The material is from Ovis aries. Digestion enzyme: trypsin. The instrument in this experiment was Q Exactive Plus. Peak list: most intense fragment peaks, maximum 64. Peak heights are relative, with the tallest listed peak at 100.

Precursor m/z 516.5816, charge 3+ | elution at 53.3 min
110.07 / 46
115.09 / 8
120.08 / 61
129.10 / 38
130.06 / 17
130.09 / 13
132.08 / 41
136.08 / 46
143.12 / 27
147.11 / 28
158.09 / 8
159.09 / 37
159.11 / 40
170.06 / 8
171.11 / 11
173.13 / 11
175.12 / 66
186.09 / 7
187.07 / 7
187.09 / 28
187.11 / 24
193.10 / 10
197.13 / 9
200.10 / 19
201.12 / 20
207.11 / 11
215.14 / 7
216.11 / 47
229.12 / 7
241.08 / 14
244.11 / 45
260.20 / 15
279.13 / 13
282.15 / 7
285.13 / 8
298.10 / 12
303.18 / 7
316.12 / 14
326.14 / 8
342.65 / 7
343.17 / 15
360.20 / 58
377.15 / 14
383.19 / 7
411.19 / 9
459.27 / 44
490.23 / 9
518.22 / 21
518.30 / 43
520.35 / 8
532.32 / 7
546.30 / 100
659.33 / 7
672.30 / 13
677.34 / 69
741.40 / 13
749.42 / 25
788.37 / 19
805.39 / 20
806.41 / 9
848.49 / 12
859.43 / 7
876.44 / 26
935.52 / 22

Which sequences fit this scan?
GWEEGIAQMSVGQR, probability 99%

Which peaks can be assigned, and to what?
- 143.12: int(GI-CO)
- 158.09: y1-NH3
- 159.09: imm(W)
- 159.11: int(SV-CO)
- 171.11: int(GI)
- 175.12: y1
- 186.09: int(GQ)
- 187.07: int(EG)
- 187.11: int(SV)
- 200.10: int(AQ)
- 216.11: a2
- 244.11: b2
- 298.10: int(EEG-H2O)
- 303.18: y2
- 316.12: int(EEG)
- 343.17: y3-NH3
- 360.20: y3
- 459.27: y4
- 546.30: y5
- 659.33: y6-H2O
- 672.30: b6
- 677.34: y6
- 788.37: y7-NH3
- 805.39: y7
- 876.44: y8